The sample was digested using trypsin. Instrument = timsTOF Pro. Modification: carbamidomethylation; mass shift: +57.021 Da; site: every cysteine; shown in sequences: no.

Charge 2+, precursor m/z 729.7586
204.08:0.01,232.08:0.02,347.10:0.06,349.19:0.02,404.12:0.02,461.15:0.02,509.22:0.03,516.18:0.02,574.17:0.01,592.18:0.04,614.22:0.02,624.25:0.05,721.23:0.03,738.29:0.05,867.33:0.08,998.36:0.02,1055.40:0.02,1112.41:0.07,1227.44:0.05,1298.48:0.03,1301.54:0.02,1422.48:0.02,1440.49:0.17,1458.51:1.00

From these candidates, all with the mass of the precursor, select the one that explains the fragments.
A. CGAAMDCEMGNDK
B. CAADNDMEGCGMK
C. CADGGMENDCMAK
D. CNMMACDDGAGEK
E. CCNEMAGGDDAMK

Answer: C
Tally of matched b and y ions: 1 for A, 4 for B, 17 for C, 1 for D and 2 for E.

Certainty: 99%
What each peak is:
| m/z | ion |
|---|---|
| 204.08 | a2 |
| 232.08 | b2 |
| 347.10 | b3 |
| 349.19 | y3 |
| 404.12 | b4 |
| 461.15 | b5 |
| 509.22 | y4 |
| 574.17 | b6-H2O |
| 592.18 | b6 |
| 614.22 | y11²⁺ |
| 624.25 | y5 |
| 721.23 | b7 |
| 738.29 | y6 |
| 867.33 | y7 |
| 998.36 | y8 |
| 1055.40 | y9 |
| 1112.41 | y10 |
| 1227.44 | y11 |
| 1298.48 | y12 |
| 1458.51 | precursor |